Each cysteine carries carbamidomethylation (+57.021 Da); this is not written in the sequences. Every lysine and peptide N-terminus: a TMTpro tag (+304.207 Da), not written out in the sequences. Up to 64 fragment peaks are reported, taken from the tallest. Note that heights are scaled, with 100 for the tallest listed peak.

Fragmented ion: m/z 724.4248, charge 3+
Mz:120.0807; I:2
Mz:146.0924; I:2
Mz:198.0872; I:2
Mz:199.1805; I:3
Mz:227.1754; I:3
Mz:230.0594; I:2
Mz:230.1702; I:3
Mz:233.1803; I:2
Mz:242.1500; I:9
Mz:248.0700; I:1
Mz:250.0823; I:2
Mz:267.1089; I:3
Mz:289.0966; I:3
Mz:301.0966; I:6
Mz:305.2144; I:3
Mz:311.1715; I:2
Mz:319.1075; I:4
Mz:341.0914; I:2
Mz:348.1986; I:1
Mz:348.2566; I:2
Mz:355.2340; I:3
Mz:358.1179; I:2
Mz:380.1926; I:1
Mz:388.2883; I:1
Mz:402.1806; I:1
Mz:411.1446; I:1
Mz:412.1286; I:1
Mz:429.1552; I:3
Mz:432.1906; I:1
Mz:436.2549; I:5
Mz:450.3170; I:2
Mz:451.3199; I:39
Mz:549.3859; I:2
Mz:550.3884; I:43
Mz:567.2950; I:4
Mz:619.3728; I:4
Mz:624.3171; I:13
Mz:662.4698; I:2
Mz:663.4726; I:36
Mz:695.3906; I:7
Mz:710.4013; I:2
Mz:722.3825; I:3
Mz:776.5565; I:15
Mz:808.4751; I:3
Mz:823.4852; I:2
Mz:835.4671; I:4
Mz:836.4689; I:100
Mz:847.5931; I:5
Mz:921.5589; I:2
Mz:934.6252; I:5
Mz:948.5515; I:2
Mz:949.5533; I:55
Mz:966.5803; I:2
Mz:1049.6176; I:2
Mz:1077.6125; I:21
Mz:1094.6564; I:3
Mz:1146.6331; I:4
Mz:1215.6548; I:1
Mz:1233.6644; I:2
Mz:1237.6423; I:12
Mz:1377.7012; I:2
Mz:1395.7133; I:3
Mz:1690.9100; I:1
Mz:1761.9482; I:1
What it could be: {"MMGVLLQCSAILVK": "99%"}
Chemical formula: C84[13C]14H173N19[15N]4O24S3
Error: -0.5 ppm
Explained intensity: 84%
Observed mass: 2170.253 Da
Order not fixed by the main ion series: V4-L5
Fragment assignments:
LL-28 internal: 199.1805
LL internal: 227.1754
CS-18 internal: 230.0594
LQ internal: 242.1500
CS internal: 248.0700
QC internal: 289.0966
CSA-18 internal: 301.0966
intact tag: 305.2144
CSA internal: 319.1075
LLQ internal: 355.2340
LQC internal: 402.1806
CSAI internal: 432.1906
b1: 436.2549
y1: 451.3199
y2: 550.3884
b2: 567.2950
b3: 624.3171
y3: 663.4726
y4: 776.5565
a5: 808.4751
b5: 836.4689
y5: 847.5931
a6: 921.5589
y6: 934.6252
b6: 949.5533
a7: 1049.6176
b7: 1077.6125
y7: 1094.6564
b8: 1237.6423
b10-18: 1377.7012
b10: 1395.7133

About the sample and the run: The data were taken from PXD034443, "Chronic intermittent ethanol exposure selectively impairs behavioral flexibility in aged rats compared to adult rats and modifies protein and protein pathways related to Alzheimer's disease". The sample was obtained from Rattus norvegicus. Sample conditions: material: hippocampus; time: aged (70 weeks old at start); tmt mix: ethanol gavage and water gavage rats; fraction: 6. The protease here was trypsin. Instrument = Q Exactive HF.